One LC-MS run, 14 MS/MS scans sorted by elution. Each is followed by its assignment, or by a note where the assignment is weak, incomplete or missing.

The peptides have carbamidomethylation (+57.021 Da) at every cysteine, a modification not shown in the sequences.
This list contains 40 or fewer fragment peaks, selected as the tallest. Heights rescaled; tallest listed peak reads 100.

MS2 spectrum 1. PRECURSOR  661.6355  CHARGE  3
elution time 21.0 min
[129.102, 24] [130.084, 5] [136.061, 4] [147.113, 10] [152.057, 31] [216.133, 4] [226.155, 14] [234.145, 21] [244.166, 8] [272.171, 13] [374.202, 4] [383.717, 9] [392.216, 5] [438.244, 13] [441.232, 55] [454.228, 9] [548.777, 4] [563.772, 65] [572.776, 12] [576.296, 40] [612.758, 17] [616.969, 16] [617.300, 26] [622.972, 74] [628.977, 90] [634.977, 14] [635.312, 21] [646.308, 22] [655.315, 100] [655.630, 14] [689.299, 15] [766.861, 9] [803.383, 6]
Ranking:
  RVQRPEDASGGSS[Phospho]PSGTSK (80%)
  RVQRPEDASGGS[Phospho]SPSGTSK (10%)
Identified fragments for the leading candidate:
[129.102, 24] [y1-H2O] [130.084, 5] [y1-NH3] [136.061, 4] [none] [147.113, 10] [y1] [152.057, 31] [none] [216.133, 4] [y2-H2O] [226.155, 14] [none] [234.145, 21] [y2] [244.166, 8] [none] [272.171, 13] [none] [374.202, 4] [y4-H2O] [383.717, 9] [b6^2+] [392.216, 5] [y4] [438.244, 13] [none] [441.232, 55] [b7^2+] [454.228, 9] [none] [548.777, 4] [b10^2+] [563.772, 65] [none] [572.776, 12] [none] [576.296, 40] [y6] [612.758, 17] [none] [616.969, 16] [none] [617.300, 26] [none] [622.972, 74] [none] [628.977, 90] [parent-H3PO4^3+] [634.977, 14] [none] [635.312, 21] [none] [646.308, 22] [none] [655.315, 100] [b13-H3PO4^2+] [655.630, 14] [parent-H2O^3+] [689.299, 15] [none] [766.861, 9] [none] [803.383, 6] [none]

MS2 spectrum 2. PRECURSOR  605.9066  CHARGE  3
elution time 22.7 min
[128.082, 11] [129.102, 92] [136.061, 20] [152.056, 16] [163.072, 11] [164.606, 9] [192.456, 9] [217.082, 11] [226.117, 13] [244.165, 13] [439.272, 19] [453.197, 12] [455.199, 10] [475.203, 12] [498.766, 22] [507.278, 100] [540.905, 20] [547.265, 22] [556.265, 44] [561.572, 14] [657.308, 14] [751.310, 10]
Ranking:
  KFDHESS[Phospho]PGTDEDKSG (70%)
  KFDHES[Phospho]SPGTDEDKSG (20%)
Identified fragments for the leading candidate:
[128.082, 11] [none] [129.102, 92] [none] [136.061, 20] [none] [152.056, 16] [none] [163.072, 11] [y2] [164.606, 9] [none] [192.456, 9] [none] [217.082, 11] [none] [226.117, 13] [none] [244.165, 13] [none] [439.272, 19] [none] [453.197, 12] [y9^2+] [455.199, 10] [none] [475.203, 12] [none] [498.766, 22] [none] [507.278, 100] [none] [540.905, 20] [none] [547.265, 22] [none] [556.265, 44] [none] [561.572, 14] [none] [657.308, 14] [b5] [751.310, 10] [y7]

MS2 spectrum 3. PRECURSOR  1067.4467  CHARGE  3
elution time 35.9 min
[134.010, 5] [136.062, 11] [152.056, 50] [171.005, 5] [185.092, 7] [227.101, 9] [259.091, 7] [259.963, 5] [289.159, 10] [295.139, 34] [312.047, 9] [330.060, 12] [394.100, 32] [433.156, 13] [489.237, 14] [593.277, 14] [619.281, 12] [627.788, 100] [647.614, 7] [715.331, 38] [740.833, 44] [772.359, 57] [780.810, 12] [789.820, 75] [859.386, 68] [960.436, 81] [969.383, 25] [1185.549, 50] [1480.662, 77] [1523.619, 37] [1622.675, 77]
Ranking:
  SSEEVDGQHPAQEEVPES[Phospho]PQTSGPEAENR (90%)
Identified fragments:
[134.010, 5] [none] [136.062, 11] [none] [152.056, 50] [none] [171.005, 5] [none] [185.092, 7] [none] [227.101, 9] [int(PE)] [259.091, 7] [int(EE)] [259.963, 5] [none] [289.159, 10] [y2] [295.139, 34] [none] [312.047, 9] [none] [330.060, 12] [none] [394.100, 32] [int(PES[Phospho])] [433.156, 13] [b4] [489.237, 14] [y4] [593.277, 14] [y11^2+] [619.281, 12] [none] [627.788, 100] [y12-H3PO4^2+] [647.614, 7] [none] [715.331, 38] [y6] [740.833, 44] [y14-H3PO4^2+] [772.359, 57] [y7] [780.810, 12] [y14-H2O^2+] [789.820, 75] [y14^2+] [859.386, 68] [y8] [960.436, 81] [y9] [969.383, 25] [b9] [1185.549, 50] [y11] [1480.662, 77] [y14-H3PO4] [1523.619, 37] [b14] [1622.675, 77] [b15]

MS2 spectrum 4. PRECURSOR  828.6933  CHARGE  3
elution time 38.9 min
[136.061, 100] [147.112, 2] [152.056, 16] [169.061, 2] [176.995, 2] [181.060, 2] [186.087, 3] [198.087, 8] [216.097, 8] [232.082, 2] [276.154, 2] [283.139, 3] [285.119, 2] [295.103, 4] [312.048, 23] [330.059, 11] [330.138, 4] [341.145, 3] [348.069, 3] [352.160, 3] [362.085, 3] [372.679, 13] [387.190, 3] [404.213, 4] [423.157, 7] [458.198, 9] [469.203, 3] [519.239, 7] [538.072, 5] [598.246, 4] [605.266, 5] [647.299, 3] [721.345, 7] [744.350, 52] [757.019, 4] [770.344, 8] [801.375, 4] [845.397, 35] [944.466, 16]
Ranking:
  QGGSQPSSFS[Phospho]PGQSQVTPQDQEK (60%)
  QGGSQPS[Phospho]SFSPGQSQVTPQDQEK (20%)
  QGGSQPSS[Phospho]FSPGQSQVTPQDQEK (20%)
Identified fragments for the leading candidate:
[136.061, 100] [none] [147.112, 2] [y1] [152.056, 16] [none] [169.061, 2] [b2-NH3] [176.995, 2] [none] [181.060, 2] [none] [186.087, 3] [b2] [198.087, 8] [int(SQ-H2O)] [216.097, 8] [int(SQ)] [232.082, 2] [none] [276.154, 2] [y2] [283.139, 3] [int(PGQ)] [285.119, 2] [none] [295.103, 4] [none] [312.048, 23] [none] [330.059, 11] [none] [330.138, 4] [b4] [341.145, 3] [int(PQD)] [348.069, 3] [none] [352.160, 3] [none] [362.085, 3] [none] [372.679, 13] [y6^2+] [387.190, 3] [y3-NH3] [404.213, 4] [y3] [423.157, 7] [none] [458.198, 9] [b5] [469.203, 3] [int(PQDQ)] [519.239, 7] [y4] [538.072, 5] [none] [598.246, 4] [int(PQDQE)] [605.266, 5] [none] [647.299, 3] [y5] [721.345, 7] [y13^2+] [744.350, 52] [y6] [757.019, 4] [none] [770.344, 8] [none] [801.375, 4] [none] [845.397, 35] [y7] [944.466, 16] [y8]

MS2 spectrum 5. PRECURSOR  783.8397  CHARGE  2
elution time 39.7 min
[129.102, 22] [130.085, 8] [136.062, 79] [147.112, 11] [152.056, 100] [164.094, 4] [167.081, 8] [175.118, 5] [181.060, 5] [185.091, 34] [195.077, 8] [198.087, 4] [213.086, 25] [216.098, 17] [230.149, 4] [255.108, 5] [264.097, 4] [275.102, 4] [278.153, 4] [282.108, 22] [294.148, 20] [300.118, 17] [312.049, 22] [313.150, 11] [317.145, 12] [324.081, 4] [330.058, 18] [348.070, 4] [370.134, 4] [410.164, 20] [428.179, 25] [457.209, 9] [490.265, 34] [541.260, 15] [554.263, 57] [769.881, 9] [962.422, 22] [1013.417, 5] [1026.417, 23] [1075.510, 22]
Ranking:
  DPSQIDNNEPYM[Oxidation]K (99%)
Identified fragments:
[129.102, 22] [y1-H2O] [130.085, 8] [y1-NH3] [136.062, 79] [none] [147.112, 11] [y1] [152.056, 100] [none] [164.094, 4] [none] [167.081, 8] [none] [175.118, 5] [none] [181.060, 5] [none] [185.091, 34] [a2] [195.077, 8] [b2-H2O] [198.087, 4] [int(SQ-H2O)] [213.086, 25] [b2] [216.098, 17] [int(SQ)] [230.149, 4] [y2-CH4SO] [255.108, 5] [none] [264.097, 4] [none] [275.102, 4] [none] [278.153, 4] [none] [282.108, 22] [b3-H2O] [294.148, 20] [y2] [300.118, 17] [b3] [312.049, 22] [none] [313.150, 11] [int(PSQ)] [317.145, 12] [none] [324.081, 4] [none] [330.058, 18] [none] [348.070, 4] [none] [370.134, 4] [none] [410.164, 20] [b4-H2O] [428.179, 25] [b4] [457.209, 9] [y3] [490.265, 34] [y4-CH4SO] [541.260, 15] [b5] [554.263, 57] [y4] [769.881, 9] [none] [962.422, 22] [y8-CH4SO] [1013.417, 5] [b9] [1026.417, 23] [y8] [1075.510, 22] [y9-CH4SO]

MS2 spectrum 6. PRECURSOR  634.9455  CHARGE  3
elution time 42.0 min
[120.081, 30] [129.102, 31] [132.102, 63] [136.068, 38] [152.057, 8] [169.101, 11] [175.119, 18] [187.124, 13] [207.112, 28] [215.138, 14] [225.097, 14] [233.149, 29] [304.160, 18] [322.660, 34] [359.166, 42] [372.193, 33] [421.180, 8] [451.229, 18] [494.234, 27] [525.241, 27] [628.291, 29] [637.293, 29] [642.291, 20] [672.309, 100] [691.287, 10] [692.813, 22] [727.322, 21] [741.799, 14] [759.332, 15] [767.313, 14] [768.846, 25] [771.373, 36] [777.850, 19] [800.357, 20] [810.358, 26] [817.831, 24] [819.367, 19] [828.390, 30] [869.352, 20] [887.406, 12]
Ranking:
  DSRPS[Phospho]FVGSSSGHTSTTL (95%)
Identified fragments:
[120.081, 30] [immonium F] [129.102, 31] [none] [132.102, 63] [y1] [136.068, 38] [none] [152.057, 8] [none] [169.101, 11] [none] [175.119, 18] [none] [187.124, 13] [none] [207.112, 28] [none] [215.138, 14] [y2-H2O] [225.097, 14] [none] [233.149, 29] [y2] [304.160, 18] [none] [322.660, 34] [none] [359.166, 42] [b3] [372.193, 33] [none] [421.180, 8] [none] [451.229, 18] [none] [494.234, 27] [none] [525.241, 27] [b5-H3PO4] [628.291, 29] [none] [637.293, 29] [none] [642.291, 20] [b13-H3PO4^2+] [672.309, 100] [b6-H3PO4] [691.287, 10] [none] [692.813, 22] [b14-H3PO4^2+] [727.322, 21] [none] [741.799, 14] [b14^2+] [759.332, 15] [none] [767.313, 14] [none] [768.846, 25] [none] [771.373, 36] [b7-H3PO4] [777.850, 19] [none] [800.357, 20] [none] [810.358, 26] [none] [817.831, 24] [none] [819.367, 19] [none] [828.390, 30] [b8-H3PO4] [869.352, 20] [b7] [887.406, 12] [none]

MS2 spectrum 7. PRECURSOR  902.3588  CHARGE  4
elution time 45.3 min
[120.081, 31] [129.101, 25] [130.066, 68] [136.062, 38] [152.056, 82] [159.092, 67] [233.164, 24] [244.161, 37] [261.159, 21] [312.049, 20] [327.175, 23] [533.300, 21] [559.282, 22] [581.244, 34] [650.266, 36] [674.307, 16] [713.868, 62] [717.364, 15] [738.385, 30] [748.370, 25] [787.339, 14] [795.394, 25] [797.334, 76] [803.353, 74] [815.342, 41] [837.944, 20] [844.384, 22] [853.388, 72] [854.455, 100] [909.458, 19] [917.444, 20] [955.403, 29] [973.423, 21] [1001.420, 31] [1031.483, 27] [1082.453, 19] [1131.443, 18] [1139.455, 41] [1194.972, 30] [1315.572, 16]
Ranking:
  RS[Phospho]TGVSFWTQDSDENEQEQQS[Phospho]DTEEGSNKK (20%)
  RST[Phospho]GVSFWTQDSDENEQEQQS[Phospho]DTEEGSNKK (10%)
  RS[Phospho]TGVSFWTQDSDENEQEQQSDT[Phospho]EEGSNKK (10%)
  RS[Phospho]TGVSFWTQDS[Phospho]DENEQEQQSDTEEGSNKK (5%)
Identified fragments for the leading candidate:
[120.081, 31] [immonium F] [129.101, 25] [y1-H2O] [130.066, 68] [none] [136.062, 38] [none] [152.056, 82] [none] [159.092, 67] [immonium W] [233.164, 24] [none] [244.161, 37] [none] [261.159, 21] [none] [312.049, 20] [none] [327.175, 23] [b3-H3PO4] [533.300, 21] [y5] [559.282, 22] [none] [581.244, 34] [b5] [650.266, 36] [b6-H2O] [674.307, 16] [none] [713.868, 62] [none] [717.364, 15] [b7-H3PO4] [738.385, 30] [none] [748.370, 25] [none] [787.339, 14] [none] [795.394, 25] [none] [797.334, 76] [b7-H2O] [803.353, 74] [none] [815.342, 41] [b7] [837.944, 20] [none] [844.384, 22] [none] [853.388, 72] [none] [854.455, 100] [none] [909.458, 19] [none] [917.444, 20] [none] [955.403, 29] [none] [973.423, 21] [a8] [1001.420, 31] [b8] [1031.483, 27] [none] [1082.453, 19] [y19-H3PO4^2+] [1131.443, 18] [y19^2+] [1139.455, 41] [none] [1194.972, 30] [none] [1315.572, 16] [none]

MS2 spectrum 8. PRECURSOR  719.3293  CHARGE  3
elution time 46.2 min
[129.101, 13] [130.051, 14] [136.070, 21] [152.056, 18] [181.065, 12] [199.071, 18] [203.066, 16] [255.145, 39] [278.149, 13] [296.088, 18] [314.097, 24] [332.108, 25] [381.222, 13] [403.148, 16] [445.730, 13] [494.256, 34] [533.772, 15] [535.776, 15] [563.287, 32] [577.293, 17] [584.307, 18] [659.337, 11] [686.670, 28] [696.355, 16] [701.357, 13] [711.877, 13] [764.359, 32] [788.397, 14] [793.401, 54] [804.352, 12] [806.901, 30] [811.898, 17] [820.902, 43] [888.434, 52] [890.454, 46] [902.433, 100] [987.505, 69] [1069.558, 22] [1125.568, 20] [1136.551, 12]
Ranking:
  [Acetyl]-SSDASQGVITT[Phospho]PPPPSMPHK (85%)
Identified fragments:
[129.101, 13] [y1-H2O] [130.051, 14] [b1] [136.070, 21] [none] [152.056, 18] [none] [181.065, 12] [none] [199.071, 18] [b2-H2O] [203.066, 16] [none] [255.145, 39] [none] [278.149, 13] [none] [296.088, 18] [none] [314.097, 24] [b3-H2O] [332.108, 25] [b3] [381.222, 13] [y3] [403.148, 16] [b4] [445.730, 13] [y8^2+] [494.256, 34] [y9^2+] [533.772, 15] [none] [535.776, 15] [y10-H3PO4^2+] [563.287, 32] [none] [577.293, 17] [none] [584.307, 18] [none] [659.337, 11] [none] [686.670, 28] [parent-H3PO4^3+] [696.355, 16] [y6] [701.357, 13] [none] [711.877, 13] [none] [764.359, 32] [none] [788.397, 14] [none] [793.401, 54] [y7] [804.352, 12] [none] [806.901, 30] [none] [811.898, 17] [none] [820.902, 43] [none] [888.434, 52] [none] [890.454, 46] [y8] [902.433, 100] [none] [987.505, 69] [y9] [1069.558, 22] [none] [1125.568, 20] [none] [1136.551, 12] [none]

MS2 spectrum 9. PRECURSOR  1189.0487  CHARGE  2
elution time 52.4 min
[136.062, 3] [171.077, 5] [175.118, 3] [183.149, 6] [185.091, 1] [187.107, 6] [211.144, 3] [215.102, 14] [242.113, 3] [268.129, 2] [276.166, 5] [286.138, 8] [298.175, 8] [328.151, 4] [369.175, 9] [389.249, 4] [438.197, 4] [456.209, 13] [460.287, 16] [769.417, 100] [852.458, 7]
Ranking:
  DVATSPISPTENNTT[Phospho]PPDALTR (55%)
  DVATS[Phospho]PISPTENNTTPPDALTR (15%)
  DVATSPIS[Phospho]PTENNTTPPDALTR (15%)
Identified fragments for the leading candidate:
[136.062, 3] [none] [171.077, 5] [none] [175.118, 3] [y1] [183.149, 6] [int(PI-CO)] [185.091, 1] [int(SP)] [187.107, 6] [a2] [211.144, 3] [int(PI)] [215.102, 14] [b2] [242.113, 3] [none] [268.129, 2] [b3-H2O] [276.166, 5] [y2] [286.138, 8] [b3] [298.175, 8] [int(SPI)] [328.151, 4] [int(PTE)] [369.175, 9] [b4-H2O] [389.249, 4] [y3] [438.197, 4] [none] [456.209, 13] [b5-H2O] [460.287, 16] [y4] [769.417, 100] [y7] [852.458, 7] [y8-H3PO4]

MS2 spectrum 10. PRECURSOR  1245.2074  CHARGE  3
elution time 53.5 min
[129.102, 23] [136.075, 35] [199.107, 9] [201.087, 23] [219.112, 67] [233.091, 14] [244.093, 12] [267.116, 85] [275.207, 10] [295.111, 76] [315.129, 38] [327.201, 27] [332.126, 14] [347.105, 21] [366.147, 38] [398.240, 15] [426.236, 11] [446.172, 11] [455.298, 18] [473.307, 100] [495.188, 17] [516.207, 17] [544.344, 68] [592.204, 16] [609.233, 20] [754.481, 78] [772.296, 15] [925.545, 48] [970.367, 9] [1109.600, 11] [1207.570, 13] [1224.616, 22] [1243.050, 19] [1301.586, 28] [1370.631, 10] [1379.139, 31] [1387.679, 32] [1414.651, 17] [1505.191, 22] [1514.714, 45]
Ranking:
  YMAENPTAGVVQEEEEDNLEYDS[Phospho]DGNPIAPTKK (90%)
Identified fragments:
[129.102, 23] [y1-H2O] [136.075, 35] [immonium Y] [199.107, 9] [int(PT)] [201.087, 23] [int(AE)] [219.112, 67] [none] [233.091, 14] [none] [244.093, 12] [int(EN)] [267.116, 85] [a2] [275.207, 10] [y2] [295.111, 76] [b2] [315.129, 38] [int(AEN)] [327.201, 27] [int(VVQ)] [332.126, 14] [int(MAE)] [347.105, 21] [none] [366.147, 38] [b3] [398.240, 15] [int(APTK)] [426.236, 11] [int(PTAGV)] [446.172, 11] [int(MAEN)] [455.298, 18] [y4-H2O] [473.307, 100] [y4] [495.188, 17] [b4] [516.207, 17] [none] [544.344, 68] [y5] [592.204, 16] [b5-NH3] [609.233, 20] [b5] [754.481, 78] [y7] [772.296, 15] [none] [925.545, 48] [y9] [970.367, 9] [none] [1109.600, 11] [y11-H3PO4] [1207.570, 13] [y11] [1224.616, 22] [y12-H3PO4] [1243.050, 19] [none] [1301.586, 28] [y23-H3PO4^2+] [1370.631, 10] [none] [1379.139, 31] [none] [1387.679, 32] [y13-H3PO4] [1414.651, 17] [none] [1505.191, 22] [none] [1514.714, 45] [none]

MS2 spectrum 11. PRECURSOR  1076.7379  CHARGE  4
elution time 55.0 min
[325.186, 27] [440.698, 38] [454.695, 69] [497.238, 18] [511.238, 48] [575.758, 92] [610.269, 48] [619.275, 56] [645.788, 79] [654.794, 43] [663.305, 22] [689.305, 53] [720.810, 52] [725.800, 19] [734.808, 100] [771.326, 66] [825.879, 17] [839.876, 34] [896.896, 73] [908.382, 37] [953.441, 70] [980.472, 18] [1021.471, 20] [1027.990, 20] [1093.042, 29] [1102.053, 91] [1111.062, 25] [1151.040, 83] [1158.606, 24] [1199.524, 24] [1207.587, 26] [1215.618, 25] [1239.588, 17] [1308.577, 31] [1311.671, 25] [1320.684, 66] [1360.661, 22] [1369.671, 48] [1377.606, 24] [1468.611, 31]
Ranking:
  DREGPTDHLESACPLNLPLQNNHTAADMYLS[Phospho]PVRS[Phospho]PK (60%)
  DREGPTDHLESACPLNLPLQNNHTAADMY[Phospho]LSPVRS[Phospho]PK (15%)
  DREGPTDHLESACPLNLPLQNNHTAADMY[Phospho]LS[Phospho]PVRSPK (10%)
Identified fragments for the leading candidate:
[325.186, 27] [int(PLN)] [440.698, 38] [none] [454.695, 69] [b8^2+] [497.238, 18] [none] [511.238, 48] [b9^2+] [575.758, 92] [b10^2+] [610.269, 48] [b11-H2O^2+] [619.275, 56] [b11^2+] [645.788, 79] [b12-H2O^2+] [654.794, 43] [b12^2+] [663.305, 22] [none] [689.305, 53] [none] [720.810, 52] [none] [725.800, 19] [b13-H2O^2+] [734.808, 100] [b13^2+] [771.326, 66] [b7] [825.879, 17] [none] [839.876, 34] [b15^2+] [896.896, 73] [b16^2+] [908.382, 37] [b8] [953.441, 70] [b17^2+] [980.472, 18] [none] [1021.471, 20] [b9] [1027.990, 20] [none] [1093.042, 29] [none] [1102.053, 91] [none] [1111.062, 25] [none] [1151.040, 83] [y20-H3PO4^2+] [1158.606, 24] [none] [1199.524, 24] [none] [1207.587, 26] [y21-H3PO4^2+] [1215.618, 25] [none] [1239.588, 17] [y10-H3PO4] [1308.577, 31] [b12] [1311.671, 25] [none] [1320.684, 66] [none] [1360.661, 22] [none] [1369.671, 48] [y24-H3PO4^2+] [1377.606, 24] [none] [1468.611, 31] [b13]

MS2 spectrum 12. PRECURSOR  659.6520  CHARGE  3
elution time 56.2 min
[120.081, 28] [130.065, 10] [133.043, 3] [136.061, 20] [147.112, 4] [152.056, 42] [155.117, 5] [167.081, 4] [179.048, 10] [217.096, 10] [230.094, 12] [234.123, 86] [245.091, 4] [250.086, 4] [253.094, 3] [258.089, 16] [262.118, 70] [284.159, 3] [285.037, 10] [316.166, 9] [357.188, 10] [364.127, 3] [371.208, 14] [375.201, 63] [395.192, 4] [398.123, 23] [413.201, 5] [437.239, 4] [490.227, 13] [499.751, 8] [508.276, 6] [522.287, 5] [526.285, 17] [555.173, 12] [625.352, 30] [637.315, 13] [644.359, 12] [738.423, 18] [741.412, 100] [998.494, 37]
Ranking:
  S[Phospho]LTELVQQPCPPIEASK (90%)
  SLT[Phospho]ELVQQPCPPIEASK (10%)
Identified fragments for the leading candidate:
[120.081, 28] [none] [130.065, 10] [none] [133.043, 3] [immonium C(cam)] [136.061, 20] [none] [147.112, 4] [y1] [152.056, 42] [none] [155.117, 5] [none] [167.081, 4] [none] [179.048, 10] [none] [217.096, 10] [none] [230.094, 12] [none] [234.123, 86] [none] [245.091, 4] [none] [250.086, 4] [none] [253.094, 3] [a2] [258.089, 16] [none] [262.118, 70] [none] [284.159, 3] [b3-H3PO4] [285.037, 10] [none] [316.166, 9] [none] [357.188, 10] [none] [364.127, 3] [b3-H2O] [371.208, 14] [y7^2+] [375.201, 63] [none] [395.192, 4] [none] [398.123, 23] [none] [413.201, 5] [b4-H3PO4] [437.239, 4] [int(PPIE)] [490.227, 13] [none] [499.751, 8] [y9^2+] [508.276, 6] [int(PPIEA)] [522.287, 5] [none] [526.285, 17] [b5-H3PO4] [555.173, 12] [none] [625.352, 30] [b6-H3PO4] [637.315, 13] [none] [644.359, 12] [y6] [738.423, 18] [none] [741.412, 100] [y7] [998.494, 37] [y9]

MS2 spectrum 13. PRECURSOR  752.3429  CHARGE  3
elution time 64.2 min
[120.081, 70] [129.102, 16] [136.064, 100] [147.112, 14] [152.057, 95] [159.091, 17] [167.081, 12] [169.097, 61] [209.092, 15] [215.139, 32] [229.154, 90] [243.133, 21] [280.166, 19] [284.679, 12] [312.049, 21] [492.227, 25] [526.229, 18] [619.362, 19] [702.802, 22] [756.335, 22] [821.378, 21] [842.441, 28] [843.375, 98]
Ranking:
  [Gln->pyro-Glu]-QPLEQNQTIS[Phospho]PLSTYEESK (75%)
  [Gln->pyro-Glu]-QPLEQNQT[Phospho]ISPLSTYEESK (10%)
Identified fragments for the leading candidate:
[120.081, 70] [none] [129.102, 16] [y1-H2O] [136.064, 100] [none] [147.112, 14] [y1] [152.057, 95] [none] [159.091, 17] [none] [167.081, 12] [none] [169.097, 61] [none] [209.092, 15] [b2] [215.139, 32] [none] [229.154, 90] [none] [243.133, 21] [none] [280.166, 19] [none] [284.679, 12] [none] [312.049, 21] [none] [492.227, 25] [y4] [526.229, 18] [none] [619.362, 19] [none] [702.802, 22] [none] [756.335, 22] [y6] [821.378, 21] [b7] [842.441, 28] [none] [843.375, 98] [y7]

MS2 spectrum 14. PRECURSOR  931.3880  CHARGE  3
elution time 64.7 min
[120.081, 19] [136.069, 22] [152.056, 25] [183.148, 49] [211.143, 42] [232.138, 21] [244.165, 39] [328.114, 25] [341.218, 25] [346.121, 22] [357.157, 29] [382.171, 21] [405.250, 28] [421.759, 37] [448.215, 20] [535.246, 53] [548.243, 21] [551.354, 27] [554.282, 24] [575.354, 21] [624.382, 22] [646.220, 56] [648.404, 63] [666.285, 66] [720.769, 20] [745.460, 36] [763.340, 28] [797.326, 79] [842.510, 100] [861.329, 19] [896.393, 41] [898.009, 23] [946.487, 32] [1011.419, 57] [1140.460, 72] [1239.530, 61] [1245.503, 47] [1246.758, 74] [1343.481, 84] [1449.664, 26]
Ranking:
  RGTS[Phospho]LMEDDEEPIVEDVMMSSEGR (60%)
  RGT[Phospho]SLMEDDEEPIVEDVMMSSEGR (25%)
Identified fragments for the leading candidate:
[120.081, 19] [none] [136.069, 22] [none] [152.056, 25] [none] [183.148, 49] [int(PI-CO)] [211.143, 42] [int(PI)] [232.138, 21] [y2] [244.165, 39] [none] [328.114, 25] [none] [341.218, 25] [none] [346.121, 22] [none] [357.157, 29] [none] [382.171, 21] [none] [405.250, 28] [none] [421.759, 37] [none] [448.215, 20] [y4] [535.246, 53] [y5] [548.243, 21] [none] [551.354, 27] [none] [554.282, 24] [int(PIVED)] [575.354, 21] [none] [624.382, 22] [none] [646.220, 56] [none] [648.404, 63] [none] [666.285, 66] [y6] [720.769, 20] [b12^2+] [745.460, 36] [none] [763.340, 28] [none] [797.326, 79] [y7] [842.510, 100] [none] [861.329, 19] [none] [896.393, 41] [y8] [898.009, 23] [none] [946.487, 32] [none] [1011.419, 57] [y9] [1140.460, 72] [y10] [1239.530, 61] [y11] [1245.503, 47] [b11-H3PO4] [1246.758, 74] [none] [1343.481, 84] [b11] [1449.664, 26] [y13]

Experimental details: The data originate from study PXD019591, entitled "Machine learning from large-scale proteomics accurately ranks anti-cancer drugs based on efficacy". The sample is from Homo sapiens. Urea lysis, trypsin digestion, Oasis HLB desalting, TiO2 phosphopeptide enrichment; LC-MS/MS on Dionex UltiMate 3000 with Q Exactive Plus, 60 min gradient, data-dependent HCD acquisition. Sample details: material: cancer cell line. The digest was prepared with trypsin. The instrument in this experiment was Q Exactive Plus.